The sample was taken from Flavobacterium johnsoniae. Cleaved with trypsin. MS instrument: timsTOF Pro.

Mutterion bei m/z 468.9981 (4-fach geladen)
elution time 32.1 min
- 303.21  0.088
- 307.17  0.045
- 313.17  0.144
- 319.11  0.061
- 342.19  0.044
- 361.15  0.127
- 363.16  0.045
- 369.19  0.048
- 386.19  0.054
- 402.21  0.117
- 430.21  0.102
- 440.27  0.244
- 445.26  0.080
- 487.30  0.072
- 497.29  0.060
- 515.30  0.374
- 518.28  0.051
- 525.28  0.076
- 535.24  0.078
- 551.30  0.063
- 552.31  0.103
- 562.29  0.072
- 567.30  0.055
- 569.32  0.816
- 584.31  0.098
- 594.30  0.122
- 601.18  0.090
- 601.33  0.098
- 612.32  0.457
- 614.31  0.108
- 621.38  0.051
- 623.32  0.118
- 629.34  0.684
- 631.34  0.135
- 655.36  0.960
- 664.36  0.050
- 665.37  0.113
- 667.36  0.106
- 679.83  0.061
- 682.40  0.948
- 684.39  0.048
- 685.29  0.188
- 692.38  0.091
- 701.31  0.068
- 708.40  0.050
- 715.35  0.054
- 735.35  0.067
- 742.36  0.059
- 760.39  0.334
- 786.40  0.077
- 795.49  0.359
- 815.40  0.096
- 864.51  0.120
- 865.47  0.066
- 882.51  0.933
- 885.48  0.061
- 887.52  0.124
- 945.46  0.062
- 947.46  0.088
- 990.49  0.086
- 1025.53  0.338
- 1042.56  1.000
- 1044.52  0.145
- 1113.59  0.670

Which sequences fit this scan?
KAMLANMAC[Carbamidomethyl]SLIEHKR (confident)

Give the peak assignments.
303.21 y2, 440.27 y3, 569.32 y4, 682.40 y5, 795.49 y6, 882.51 y7, 1042.56 y8, 1113.59 y9, 679.83 y11^2, 715.35 y12^2, 515.30 b5, 629.34 b6, 760.39 b7, 551.30 y4-H2O, 665.37 y5-NH3, 864.51 y7-H2O, 1025.53 y8-NH3, 614.31 y10-NH3^2, 313.17 b3-H2O, 497.29 b5-H2O, 612.32 b6-NH3, 742.36 b7-H2O, 319.11 internal-AC[Carbamidomethyl]S, 361.15 internal-C[Carbamidomethyl]SL, 430.21 internal-MLAN

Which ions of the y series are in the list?
y2, y3, y4, y5, y6, y7, y8, y9, y11 and y12.

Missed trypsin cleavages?
Missed after K1 and K15; count 2.